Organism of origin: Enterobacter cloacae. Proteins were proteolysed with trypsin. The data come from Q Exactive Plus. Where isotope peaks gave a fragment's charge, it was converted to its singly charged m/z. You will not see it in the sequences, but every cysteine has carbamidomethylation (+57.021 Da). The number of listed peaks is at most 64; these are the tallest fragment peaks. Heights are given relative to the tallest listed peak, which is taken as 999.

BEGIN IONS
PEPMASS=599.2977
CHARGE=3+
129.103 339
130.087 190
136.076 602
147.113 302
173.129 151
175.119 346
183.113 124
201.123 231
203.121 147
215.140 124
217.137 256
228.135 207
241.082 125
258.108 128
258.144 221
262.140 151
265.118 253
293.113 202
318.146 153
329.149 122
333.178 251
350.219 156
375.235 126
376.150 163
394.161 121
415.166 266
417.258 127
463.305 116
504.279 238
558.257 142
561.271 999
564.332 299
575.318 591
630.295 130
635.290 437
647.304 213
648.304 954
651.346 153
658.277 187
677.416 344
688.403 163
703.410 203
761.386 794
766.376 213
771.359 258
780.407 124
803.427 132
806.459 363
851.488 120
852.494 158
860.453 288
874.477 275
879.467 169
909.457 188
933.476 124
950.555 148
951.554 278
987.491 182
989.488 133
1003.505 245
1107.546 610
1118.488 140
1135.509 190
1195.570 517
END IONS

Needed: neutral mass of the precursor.
Mass (neutral) 1794.871 Da, computed as (m/z − 1.00728) × 3.

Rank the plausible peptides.
#1 YETVTAQELLSPMADK: 0.99

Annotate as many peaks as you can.
y5+ 561.271, y6+ 648.304, y7+ 761.386, imm(Y) 136.076, y1-H2O+ 129.103, y1+ 147.113, y8+ 874.477, int PMAD 415.166, a2+ 265.118, y3+ 333.178, y9+ 1003.505, b6-H2O+ 647.304, b2+ 293.113, y1-NH3+ 130.087, b3-H2O+ 376.150, y2+ 262.140, y6-H2O+ 630.295, int AQE 329.149, b3+ 394.161

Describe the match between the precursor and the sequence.
Calculation gives m/z 599.2976, hence an error of +0.2 ppm.

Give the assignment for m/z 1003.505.
Ion y9+ is the peak at m/z 1003.505: the last 9 residues (ELLSPMADK), charge 1+.